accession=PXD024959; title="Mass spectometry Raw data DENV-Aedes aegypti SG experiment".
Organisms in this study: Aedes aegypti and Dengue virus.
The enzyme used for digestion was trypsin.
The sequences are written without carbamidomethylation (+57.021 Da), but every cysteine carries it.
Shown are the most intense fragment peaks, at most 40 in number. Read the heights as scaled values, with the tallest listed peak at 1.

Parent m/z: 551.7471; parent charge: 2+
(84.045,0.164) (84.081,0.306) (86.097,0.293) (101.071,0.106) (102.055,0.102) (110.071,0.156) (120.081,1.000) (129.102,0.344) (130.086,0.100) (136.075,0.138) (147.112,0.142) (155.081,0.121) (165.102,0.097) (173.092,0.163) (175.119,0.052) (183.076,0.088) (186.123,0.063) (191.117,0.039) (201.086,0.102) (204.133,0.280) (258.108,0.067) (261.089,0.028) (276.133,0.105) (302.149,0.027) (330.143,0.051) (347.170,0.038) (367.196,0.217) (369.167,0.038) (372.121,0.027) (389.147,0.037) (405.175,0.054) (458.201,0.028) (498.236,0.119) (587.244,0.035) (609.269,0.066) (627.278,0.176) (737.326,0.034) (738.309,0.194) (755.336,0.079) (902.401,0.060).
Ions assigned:
147.112  y1
204.133  y2
367.196  y3
498.236  y4
627.278  y5
755.336  y6
902.401  y7
201.086  b2
129.102  y1-H2O
130.086  y1-NH3
186.123  y2-H2O
609.269  y5-H2O
737.326  y6-H2O
738.309  y6-NH3
369.167  y6-H2O²⁺
183.076  b2-H2O
330.143  b3-H2O
458.201  b4-H2O
587.244  b5-H2O
102.055  a1
173.092  a2
258.108  int. QE
261.089  int. EM
276.133  int. FQ
347.170  int. AFQ
389.147  int. QEM
405.175  int. FQE
84.045  E-H2O immonium
84.081  K-NH3 immonium
101.071  Q immonium
120.081  F immonium
136.075  Y immonium
Top hit: EAFQEMYGK (confidence 99%)
Monoisotopic mass: 1101.4801 Da | Matched intensity: 85% | Precursor neutral mass: 1101.480 Da